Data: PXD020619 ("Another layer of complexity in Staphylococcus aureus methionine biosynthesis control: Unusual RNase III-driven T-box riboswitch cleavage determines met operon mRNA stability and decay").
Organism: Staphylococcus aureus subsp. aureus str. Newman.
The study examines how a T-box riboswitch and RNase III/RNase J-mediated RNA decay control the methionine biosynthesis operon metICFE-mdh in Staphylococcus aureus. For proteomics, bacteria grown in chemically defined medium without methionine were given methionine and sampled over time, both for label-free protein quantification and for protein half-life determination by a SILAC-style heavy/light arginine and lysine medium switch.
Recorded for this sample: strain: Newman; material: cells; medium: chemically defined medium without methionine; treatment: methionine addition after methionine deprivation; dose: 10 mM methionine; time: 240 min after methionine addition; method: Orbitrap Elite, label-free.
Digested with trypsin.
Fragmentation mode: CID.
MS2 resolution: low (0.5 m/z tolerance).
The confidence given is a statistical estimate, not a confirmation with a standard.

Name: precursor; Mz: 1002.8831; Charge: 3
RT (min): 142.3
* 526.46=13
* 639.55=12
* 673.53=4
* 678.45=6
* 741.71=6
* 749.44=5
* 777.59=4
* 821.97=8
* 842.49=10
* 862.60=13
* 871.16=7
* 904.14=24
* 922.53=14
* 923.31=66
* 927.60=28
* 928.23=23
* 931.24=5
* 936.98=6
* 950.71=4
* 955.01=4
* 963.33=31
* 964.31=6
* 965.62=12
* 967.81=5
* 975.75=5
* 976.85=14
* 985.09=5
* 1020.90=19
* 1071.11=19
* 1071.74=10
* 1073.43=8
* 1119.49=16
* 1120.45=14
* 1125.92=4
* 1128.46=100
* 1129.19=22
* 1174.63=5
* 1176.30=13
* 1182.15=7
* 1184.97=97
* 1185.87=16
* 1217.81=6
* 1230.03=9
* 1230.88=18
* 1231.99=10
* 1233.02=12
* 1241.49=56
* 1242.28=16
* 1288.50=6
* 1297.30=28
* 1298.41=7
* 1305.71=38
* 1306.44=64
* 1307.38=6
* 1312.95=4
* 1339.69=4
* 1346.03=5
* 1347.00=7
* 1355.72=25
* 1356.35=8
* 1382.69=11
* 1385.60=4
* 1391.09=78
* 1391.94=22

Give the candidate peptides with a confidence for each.
LIAVEILNTDLEEAHKNQILAEFLNR
ID confidence: confident, 99%

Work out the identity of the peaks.
678.45 [y5], 749.44 [y6], 862.60 [y7], 975.75 [y8], 1217.81 [y10], 673.53 [y11++], 777.59 [y13++], 963.33 [y16++], 1020.90 [y17++], 1071.11 [y18++], 1128.46 [y19++], 1184.97 [y20++], 1241.49 [y21++], 1305.71 [y22++], 904.14 [y23+++], 1391.09 [y24++], 927.60 [y24+++], 526.46 [b5], 639.55 [b6], 1230.03 [b22++]

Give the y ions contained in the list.
y5, y6, y7, y8, y10, y11, y13, y16, y17, y18, y19, y20, y21, y22, y23 and y24.

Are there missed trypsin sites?
Missed after K16; count 1.

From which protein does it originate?
Glycosyl transferase group 2 family protein (NWMN_0192, A0A0H3KA99), residues 227 to 252.